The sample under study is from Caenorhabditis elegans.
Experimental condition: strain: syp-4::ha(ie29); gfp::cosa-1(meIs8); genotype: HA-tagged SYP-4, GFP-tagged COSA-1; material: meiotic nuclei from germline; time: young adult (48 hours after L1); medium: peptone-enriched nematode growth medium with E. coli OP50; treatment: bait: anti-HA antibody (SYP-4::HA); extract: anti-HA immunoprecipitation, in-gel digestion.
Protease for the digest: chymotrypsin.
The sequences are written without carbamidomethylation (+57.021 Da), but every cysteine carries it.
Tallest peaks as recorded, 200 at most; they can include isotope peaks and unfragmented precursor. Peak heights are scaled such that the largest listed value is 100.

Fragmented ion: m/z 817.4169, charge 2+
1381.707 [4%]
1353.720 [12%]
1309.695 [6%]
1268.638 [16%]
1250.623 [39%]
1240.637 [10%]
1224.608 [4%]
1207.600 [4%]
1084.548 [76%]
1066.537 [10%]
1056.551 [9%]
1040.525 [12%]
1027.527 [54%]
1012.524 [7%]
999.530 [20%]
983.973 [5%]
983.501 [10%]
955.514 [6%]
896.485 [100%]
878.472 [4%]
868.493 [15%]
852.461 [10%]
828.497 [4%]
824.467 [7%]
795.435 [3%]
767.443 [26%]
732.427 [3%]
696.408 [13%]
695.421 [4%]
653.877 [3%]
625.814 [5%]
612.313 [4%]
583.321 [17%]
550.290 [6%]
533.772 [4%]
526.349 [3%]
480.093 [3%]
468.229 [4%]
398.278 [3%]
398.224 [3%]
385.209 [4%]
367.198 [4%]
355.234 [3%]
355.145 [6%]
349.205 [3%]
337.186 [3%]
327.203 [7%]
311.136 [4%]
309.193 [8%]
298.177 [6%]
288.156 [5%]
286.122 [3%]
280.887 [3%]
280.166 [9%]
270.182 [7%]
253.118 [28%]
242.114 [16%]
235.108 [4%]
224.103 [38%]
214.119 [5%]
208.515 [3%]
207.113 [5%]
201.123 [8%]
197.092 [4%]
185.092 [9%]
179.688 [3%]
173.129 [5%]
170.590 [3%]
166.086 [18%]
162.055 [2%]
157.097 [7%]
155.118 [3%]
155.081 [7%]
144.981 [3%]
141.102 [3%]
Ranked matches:
* TPRVELAEMGPSISF: 99%
PTMs: none
Precursor mass error: +0.7 ppm
Matched intensity: 76%
Cleavages seen: 9 of 14
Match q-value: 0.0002
Identified fragments: [(896.485, "b8"), (1084.548, "b10"), (1027.527, "b9"), (1250.623, "b12-H2O"), (224.103, "internal GPS-H2O"), (253.118, "y2"), (767.443, "b7"), (999.530, "a9"), (166.086, "y1"), (583.321, "b5"), (1268.638, "b12"), (242.114, "internal GPS"), (868.493, "a8"), (696.408, "b6"), (1353.720, "a13"), (1240.637, "a12"), (1066.537, "b10-H2O"), (185.092, "internal PS"), (1056.551, "a10"), (280.166, "internal PSI-H2O"), (201.123, "internal SI"), (157.097, "internal PS-CO"), (155.081, "internal GP"), (550.290, "y5"), (298.177, "internal PSI"), (288.156, "internal SIS"), (625.814, "b12-H2O++"), (173.129, "internal SI-CO"), (533.772, "b10-H2O++"), (1381.707, "b13"), (235.108, "y2-H2O"), (878.472, "b8-H2O"), (385.209, "internal PSIS"), (286.122, "internal MGP")]